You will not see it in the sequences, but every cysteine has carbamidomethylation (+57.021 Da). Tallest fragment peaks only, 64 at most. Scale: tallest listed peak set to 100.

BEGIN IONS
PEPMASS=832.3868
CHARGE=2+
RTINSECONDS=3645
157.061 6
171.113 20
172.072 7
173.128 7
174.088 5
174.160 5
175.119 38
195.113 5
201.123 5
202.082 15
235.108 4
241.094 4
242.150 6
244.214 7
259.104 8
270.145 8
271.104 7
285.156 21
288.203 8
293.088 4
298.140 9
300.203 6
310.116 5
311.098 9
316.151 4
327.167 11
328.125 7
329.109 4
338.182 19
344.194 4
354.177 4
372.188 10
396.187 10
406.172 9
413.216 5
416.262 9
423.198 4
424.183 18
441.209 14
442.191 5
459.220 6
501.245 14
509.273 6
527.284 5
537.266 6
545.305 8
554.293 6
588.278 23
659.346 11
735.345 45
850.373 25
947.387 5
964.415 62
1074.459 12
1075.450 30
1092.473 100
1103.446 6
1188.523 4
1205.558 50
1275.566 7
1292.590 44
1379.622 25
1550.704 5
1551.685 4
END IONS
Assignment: LGNSSIQNDFSYYR, 0.99
PTMs: none; Error: -2.9 ppm; From protein: CYRIA/CYRIB Rac1 binding domain-containing protein (EHI_015300, C4M0W8); Residues: 142-155
Ion assignments: 175.119 y1, 338.182 y2, 501.245 y3, 588.278 y4, 735.345 y5, 850.373 y6, 964.415 y7, 1092.473 y8, 1205.558 y9, 1292.590 y10, 1379.622 y11, 171.113 b2, 285.156 b3, 372.188 b4, 459.220 b5, 947.387 y7-NH3, 1074.459 y8-H2O, 1075.450 y8-NH3, 1188.523 y9-NH3, 1275.566 y10-NH3, 354.177 b4-H2O, 441.209 b5-H2O, 442.191 b5-NH3, 554.293 b6-H2O, 344.194 a4, 172.072 internal-GN, 173.128 internal-SI-CO, 174.088 internal-NS-CO, 201.123 internal-SI, 202.082 internal-NS, 235.108 internal-FS, 241.094 internal-GNS-H2O, 242.150 internal-IQ, 259.104 internal-GNS

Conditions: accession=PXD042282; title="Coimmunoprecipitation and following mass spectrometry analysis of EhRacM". Organism: Entamoeba histolytica HM-1:IMSS. Sample conditions: strain: HM-1:IMSS; material: trophozoites; genotype: HA-EhRacM overexpression; treatment: DSP crosslinking; medium: BIS medium; extract: anti-HA co-immunoprecipitation eluate. Enzymatic digestion was performed using trypsin. Measured on Orbitrap Fusion Lumos.